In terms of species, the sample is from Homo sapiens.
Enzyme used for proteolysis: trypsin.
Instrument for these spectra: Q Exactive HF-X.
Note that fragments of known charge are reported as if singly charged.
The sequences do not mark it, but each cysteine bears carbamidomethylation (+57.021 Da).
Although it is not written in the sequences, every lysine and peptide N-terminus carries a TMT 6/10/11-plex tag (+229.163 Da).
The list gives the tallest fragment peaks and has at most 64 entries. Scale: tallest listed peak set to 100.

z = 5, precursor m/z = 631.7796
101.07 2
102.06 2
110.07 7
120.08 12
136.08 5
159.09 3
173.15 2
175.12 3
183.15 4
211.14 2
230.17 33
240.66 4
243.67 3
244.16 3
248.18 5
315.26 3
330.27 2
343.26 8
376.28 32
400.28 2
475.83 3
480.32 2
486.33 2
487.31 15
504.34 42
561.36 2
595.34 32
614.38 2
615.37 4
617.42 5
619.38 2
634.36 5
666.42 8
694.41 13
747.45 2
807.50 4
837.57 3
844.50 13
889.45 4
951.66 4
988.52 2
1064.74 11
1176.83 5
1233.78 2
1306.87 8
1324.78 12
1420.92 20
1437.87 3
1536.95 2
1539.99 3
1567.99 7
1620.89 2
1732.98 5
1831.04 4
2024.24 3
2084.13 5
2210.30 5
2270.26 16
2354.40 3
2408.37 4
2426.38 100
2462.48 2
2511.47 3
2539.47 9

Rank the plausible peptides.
{"IHDVLCKLVEKGETDLIQK": "99%"}

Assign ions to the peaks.
y(2) 504.34, tag ion 230.17, b(3) 595.34, y(1) 376.28, y(2)-NH3 487.31, b(4) 694.41, b(7) 1324.78, a(4) 666.42, b(1) 343.26, immonium H 110.07, y(3) 617.42, b(2)++ 240.66, b(5) 807.50, b(15)-NH3 2408.37, a(1) 315.26, b(8) 1437.87, y(2)-NH3++ 244.16, immonium Q 101.07, b(2) 480.32, y(2)-H2O 486.33, b(9) 1536.95, immonium E 102.06

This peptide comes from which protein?
Leucine-rich PPR motif-containing protein, mitochondrial (LRPPRC, P42704), residues 858 to 876.

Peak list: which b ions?
b1, b2, b3, b4, b5, b7, b8 and b9.